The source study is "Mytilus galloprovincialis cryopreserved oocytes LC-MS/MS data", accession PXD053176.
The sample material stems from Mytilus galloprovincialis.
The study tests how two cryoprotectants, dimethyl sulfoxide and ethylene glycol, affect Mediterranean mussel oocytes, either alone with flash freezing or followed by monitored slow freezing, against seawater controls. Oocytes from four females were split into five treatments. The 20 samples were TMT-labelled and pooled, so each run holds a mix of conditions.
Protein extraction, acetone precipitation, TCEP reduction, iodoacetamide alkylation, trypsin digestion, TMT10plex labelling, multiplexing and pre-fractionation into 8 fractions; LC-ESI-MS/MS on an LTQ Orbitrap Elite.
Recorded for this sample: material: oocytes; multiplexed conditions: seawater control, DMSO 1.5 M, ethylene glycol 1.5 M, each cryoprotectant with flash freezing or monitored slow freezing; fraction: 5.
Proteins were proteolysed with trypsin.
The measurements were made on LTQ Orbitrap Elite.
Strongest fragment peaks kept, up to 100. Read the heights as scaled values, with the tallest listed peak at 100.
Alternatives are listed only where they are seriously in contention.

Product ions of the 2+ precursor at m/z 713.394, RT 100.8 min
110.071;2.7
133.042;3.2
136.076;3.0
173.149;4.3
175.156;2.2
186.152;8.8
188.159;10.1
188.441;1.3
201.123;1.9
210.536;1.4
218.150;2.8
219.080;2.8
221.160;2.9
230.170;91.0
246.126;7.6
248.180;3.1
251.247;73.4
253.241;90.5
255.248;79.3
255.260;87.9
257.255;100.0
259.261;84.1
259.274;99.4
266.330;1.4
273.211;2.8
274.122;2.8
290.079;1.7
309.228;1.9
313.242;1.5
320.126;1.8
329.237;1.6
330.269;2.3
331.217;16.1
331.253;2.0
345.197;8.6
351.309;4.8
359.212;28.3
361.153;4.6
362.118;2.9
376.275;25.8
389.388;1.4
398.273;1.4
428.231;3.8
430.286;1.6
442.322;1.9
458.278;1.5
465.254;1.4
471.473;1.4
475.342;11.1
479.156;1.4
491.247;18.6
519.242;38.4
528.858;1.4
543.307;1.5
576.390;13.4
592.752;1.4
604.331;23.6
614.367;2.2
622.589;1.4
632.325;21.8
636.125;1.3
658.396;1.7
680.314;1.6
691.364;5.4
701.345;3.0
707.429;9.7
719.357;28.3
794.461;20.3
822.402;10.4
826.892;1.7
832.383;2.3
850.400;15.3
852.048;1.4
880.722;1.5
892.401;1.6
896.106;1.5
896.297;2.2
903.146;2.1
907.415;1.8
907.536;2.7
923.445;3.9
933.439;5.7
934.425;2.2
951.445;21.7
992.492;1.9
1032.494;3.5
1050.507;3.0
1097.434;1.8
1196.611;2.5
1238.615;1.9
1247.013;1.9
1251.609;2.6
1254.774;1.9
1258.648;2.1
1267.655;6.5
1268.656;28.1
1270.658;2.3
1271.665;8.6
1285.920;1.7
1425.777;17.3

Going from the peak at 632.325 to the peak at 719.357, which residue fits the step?
Observed 87.032, residue mass 87.032, matched to serine (S).

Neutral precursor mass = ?
1424.773 Da, where the mass equals 2 times (m/z − 1.00728).

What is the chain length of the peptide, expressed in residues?
The peptide has 8 residues.

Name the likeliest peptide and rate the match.
[TMT6plex]-EC[Carbamidomethyl]ISMTVK[TMT6plex]
Posterior probability: 99%

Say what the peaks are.
133.042: Imm-C(cam), 230.170: intact tag, 320.126: internal-SMT, 331.217: a(1), 359.212: b(1), 361.153: internal-C[Carbamidomethyl]IS, 376.275: y(1), 475.342: y(2), 491.247: a(2), 519.242: b(2), 576.390: y(3), 604.331: a(3), 632.325: b(3), 691.364: a(4), 701.345: b(4)-H2O, 707.429: y(4), 719.357: b(4), 794.461: y(5), 822.402: a(5), 832.383: b(5)-H2O, 850.400: b(5), 923.445: a(6), 933.439: b(6)-H2O, 951.445: b(6), 1032.494: b(7)-H2O, 1050.507: b(7), 1425.777: precursor

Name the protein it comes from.
Optic atrophy protein 1 (MGAL_10B015320, A0A8B6EBL0), residues 417 to 424; number of other genes with the same peptide: 1.

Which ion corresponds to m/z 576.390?
What appears at m/z 576.390 is y(3), namely the last 3 residues (TVK), charge 1+.

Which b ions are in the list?
b1, b2, b3, b4, b5, b6 and b7.